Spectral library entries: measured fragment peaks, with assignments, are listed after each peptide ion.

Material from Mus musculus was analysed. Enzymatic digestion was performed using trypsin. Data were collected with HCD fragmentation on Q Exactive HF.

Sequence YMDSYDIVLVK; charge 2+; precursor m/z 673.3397
101.07:7
102.06:9
104.05:18 = imm M
110.07:47
120.08:48
129.10:27 = y1-18
130.09:20 = y1-17
136.08:100 = imm Y
145.06:5
147.11:37 = y1
159.08:5
159.09:10
169.13:21
174.09:3
185.17:5
187.07:3
187.14:3
197.13:7
201.12:8
215.14:3
219.11:77
223.16:27
244.17:13
246.18:9 = y2
248.16:3
249.16:9
251.15:15
267.12:65 = a2
277.16:9
284.17:9
295.11:8 = b2
312.16:6
329.18:6
331.20:6
359.27:14 = y3
428.25:8
441.27:5 = internal-DIVL
458.34:8 = y4
481.16:10 = internal-DSYD
571.41:6 = y5
594.24:9
626.32:6
668.00:3
668.33:6
686.44:6 = y6
689.84:6
693.30:13
726.35:6
727.40:3
746.39:6
753.39:13
774.41:3
782.90:8
806.39:7
807.41:3
831.41:7
840.41:23
884.46:10
889.94:8
927.43:5
936.55:10 = y8
937.53:7
1051.57:34 = y9
1182.60:7 = y10
Confidence: firm